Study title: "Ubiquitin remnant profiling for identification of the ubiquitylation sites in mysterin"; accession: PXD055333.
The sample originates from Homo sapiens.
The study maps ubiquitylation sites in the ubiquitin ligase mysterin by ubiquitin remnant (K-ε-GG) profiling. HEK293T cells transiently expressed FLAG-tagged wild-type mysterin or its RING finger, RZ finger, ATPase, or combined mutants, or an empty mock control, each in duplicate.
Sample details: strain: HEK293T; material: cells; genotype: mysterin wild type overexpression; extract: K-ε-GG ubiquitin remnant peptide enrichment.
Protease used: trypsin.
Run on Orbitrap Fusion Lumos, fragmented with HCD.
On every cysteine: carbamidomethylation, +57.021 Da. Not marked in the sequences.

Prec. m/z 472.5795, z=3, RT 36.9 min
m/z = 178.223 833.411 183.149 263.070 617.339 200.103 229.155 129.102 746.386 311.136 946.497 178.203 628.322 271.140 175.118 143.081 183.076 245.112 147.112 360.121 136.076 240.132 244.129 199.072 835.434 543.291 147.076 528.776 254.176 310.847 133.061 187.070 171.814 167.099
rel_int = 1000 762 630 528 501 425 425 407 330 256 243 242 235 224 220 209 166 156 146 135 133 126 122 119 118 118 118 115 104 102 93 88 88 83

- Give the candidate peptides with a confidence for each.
  AAQAQLSEAK(gg)ER (almost certain, 99%)

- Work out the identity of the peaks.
  y(1) 175.118; y(4) 617.339; y(5) 746.386; y(6) 833.411; y(7) 946.497; b(2) 143.081; b(3) 271.140; y(8)-18^2 528.776; y(10)-18^2 628.322